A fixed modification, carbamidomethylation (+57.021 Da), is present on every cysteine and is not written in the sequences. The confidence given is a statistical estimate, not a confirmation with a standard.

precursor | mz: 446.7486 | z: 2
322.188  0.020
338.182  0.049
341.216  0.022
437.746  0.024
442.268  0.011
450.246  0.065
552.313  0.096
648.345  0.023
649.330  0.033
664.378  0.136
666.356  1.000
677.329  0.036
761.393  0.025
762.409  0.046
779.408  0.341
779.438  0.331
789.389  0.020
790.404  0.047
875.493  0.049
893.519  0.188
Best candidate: EVK[hydroxyisobutyryl]GAFR
Estimated confidence: 0.40
Precursor neutral mass: 891.483 Da
Assigned peaks:
y2+ 322.188
y4+ 450.246
y5+ 664.378
precursor-H2O++ 437.746

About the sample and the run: The sample originates from Mus musculus. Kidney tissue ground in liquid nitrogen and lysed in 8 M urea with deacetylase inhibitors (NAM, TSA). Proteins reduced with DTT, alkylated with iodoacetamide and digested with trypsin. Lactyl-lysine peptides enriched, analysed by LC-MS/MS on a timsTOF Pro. Conditions of this sample: material: kidney. Digest: trypsin. Spectra from timsTOF Pro. Multiply charged fragments may be listed at their singly charged m/z, since the data were charge-deconvoluted.